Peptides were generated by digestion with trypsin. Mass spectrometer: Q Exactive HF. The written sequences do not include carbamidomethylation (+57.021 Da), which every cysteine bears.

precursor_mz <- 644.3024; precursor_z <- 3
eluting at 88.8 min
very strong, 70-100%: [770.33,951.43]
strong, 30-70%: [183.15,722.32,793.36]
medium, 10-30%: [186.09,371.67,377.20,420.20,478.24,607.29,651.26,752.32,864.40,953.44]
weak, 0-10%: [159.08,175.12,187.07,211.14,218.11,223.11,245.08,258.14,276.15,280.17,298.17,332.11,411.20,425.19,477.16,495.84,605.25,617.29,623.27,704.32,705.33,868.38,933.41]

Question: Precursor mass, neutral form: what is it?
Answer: Taking the proton mass 1.00728 off the m/z and then multiplying by 3 gives 1929.885 Da.

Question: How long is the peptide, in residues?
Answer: 17 residues.

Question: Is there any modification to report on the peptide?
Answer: Yes. To be listed: deamidation on Q16.

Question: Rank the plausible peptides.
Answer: FKEDSYPISAADETTQ[Deamidated]K [98%]

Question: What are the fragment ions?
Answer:
y2: 276.15
y3: 377.20
y4: 478.24
y5: 607.29
y6: 722.32
y7: 793.36
y8: 864.40
y9: 951.43
b6: 770.33
y2-H2O: 258.14
y6-H2O: 704.32
y9-H2O: 933.41
b6-H2O: 752.32
b7-H2O++: 425.19
internal SA: 159.08
internal PI-CO: 183.15
internal AD: 187.07
internal PI: 211.14
internal ED: 245.08
internal PIS-H2O: 280.17
internal PIS: 298.17
internal EDS: 332.11

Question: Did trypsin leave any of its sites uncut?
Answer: 1 found, after K2.

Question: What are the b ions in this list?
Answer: b6.

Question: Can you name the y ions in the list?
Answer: y2, y3, y4, y5, y6, y7, y8 and y9.